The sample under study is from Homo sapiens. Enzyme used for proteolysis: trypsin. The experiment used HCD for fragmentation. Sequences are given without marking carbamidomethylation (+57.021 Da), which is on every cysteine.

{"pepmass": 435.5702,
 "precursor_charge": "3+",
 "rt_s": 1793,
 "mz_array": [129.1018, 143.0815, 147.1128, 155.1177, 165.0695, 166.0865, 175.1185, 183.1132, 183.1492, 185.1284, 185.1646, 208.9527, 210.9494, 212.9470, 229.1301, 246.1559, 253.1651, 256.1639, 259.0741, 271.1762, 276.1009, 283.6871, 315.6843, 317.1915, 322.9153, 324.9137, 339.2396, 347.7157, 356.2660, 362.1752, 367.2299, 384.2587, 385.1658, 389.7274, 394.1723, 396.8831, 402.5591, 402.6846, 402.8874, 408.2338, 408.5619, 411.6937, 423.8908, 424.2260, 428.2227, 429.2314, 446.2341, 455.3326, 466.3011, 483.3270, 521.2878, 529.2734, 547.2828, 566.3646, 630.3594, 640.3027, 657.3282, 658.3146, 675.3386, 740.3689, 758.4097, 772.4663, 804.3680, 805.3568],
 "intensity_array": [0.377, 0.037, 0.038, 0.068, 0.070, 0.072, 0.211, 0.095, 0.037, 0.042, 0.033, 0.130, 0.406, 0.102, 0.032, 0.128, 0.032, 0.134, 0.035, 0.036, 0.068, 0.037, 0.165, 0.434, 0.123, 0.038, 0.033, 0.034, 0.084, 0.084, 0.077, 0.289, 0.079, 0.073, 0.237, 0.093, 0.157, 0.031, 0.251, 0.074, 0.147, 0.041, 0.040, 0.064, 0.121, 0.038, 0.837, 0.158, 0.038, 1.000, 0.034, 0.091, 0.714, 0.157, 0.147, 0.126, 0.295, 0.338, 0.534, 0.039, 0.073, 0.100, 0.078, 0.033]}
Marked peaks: 175.1185 is y1, 246.1559 is y2, 317.1915 is y3, 446.2341 is y4, 547.2828 is y5, 675.3386 is y6, 411.6937 is y7²⁺, 271.1762 is b3, 384.2587 is b4, 483.3270 is b5, 630.3594 is b6, 315.6843 is b6²⁺, 229.1301 is y2-NH3, 428.2227 is y4-H2O, 529.2734 is y5-H2O, 657.3282 is y6-H2O, 658.3146 is y6-NH3, 804.3680 is y7-H2O, 402.6846 is y7-H2O²⁺, 183.1132 is b2-NH3, 253.1651 is b3-H2O, 367.2299 is b4-NH3, 466.3011 is b5-NH3, 566.3646 is b6-CH4SO, 356.2660 is a4, 455.3326 is a5, 143.0815 is internal AA, 185.1284 is internal AL, 256.1639 is internal AAL, 276.1009 is internal M(ox)Q
Proposed sequence: KAALVM(ox)QTEAAR
Estimated confidence: 99%
Alternatives: -
Modified residues: oxidation on M6
Molecular formula: C54H97N17O18S
Precursor mass error: -2.3 ppm
Explained intensity: 66%
Bond coverage: 9 of 11
Protein's organism: Homo sapiens